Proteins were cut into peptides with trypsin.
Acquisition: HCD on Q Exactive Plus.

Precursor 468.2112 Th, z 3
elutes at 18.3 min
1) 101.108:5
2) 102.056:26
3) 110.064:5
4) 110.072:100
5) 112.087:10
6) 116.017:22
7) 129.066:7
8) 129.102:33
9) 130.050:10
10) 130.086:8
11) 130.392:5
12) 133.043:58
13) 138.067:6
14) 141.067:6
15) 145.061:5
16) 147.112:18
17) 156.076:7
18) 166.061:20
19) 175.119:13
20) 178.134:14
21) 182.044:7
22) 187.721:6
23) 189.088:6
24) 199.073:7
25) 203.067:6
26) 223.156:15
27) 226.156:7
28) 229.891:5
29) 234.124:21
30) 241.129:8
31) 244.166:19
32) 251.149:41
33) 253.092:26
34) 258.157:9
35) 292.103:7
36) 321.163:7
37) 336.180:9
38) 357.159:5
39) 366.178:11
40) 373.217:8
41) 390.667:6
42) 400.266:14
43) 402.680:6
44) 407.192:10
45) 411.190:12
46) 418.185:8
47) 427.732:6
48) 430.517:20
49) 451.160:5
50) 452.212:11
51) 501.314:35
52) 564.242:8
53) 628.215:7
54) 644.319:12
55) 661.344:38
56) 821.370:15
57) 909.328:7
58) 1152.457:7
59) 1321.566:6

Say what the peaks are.
147.112,y(1) +K
244.166,y(2) +P
400.266,y(3) +R
501.314,y(4) +T
661.344,y(5) +C(+57.02)
821.370,y(6) +C(+57.02)
411.190,y(6)^2
430.517,y(10)^3
251.149,b(2) +LH
366.178,b(3) +D
129.102,y(1)-H2O
130.086,y(1)-NH3
226.156,y(2)-H2O
644.319,y(5)-NH3
402.680,y(6)-NH3^2
564.242,b(5)-H2O
223.156,a(2)
203.067,internal-DS
253.092,internal-HD
258.157,internal-TR
418.185,internal-C(+57.02)TR
101.108,Imm-K
102.056,Imm-E
110.072,Imm-H
112.087,Imm-R-NH3
133.043,Imm-C(cam)

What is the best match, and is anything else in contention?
{"LHDSEC(+57.02)C(+57.02)TRPK": 0.99}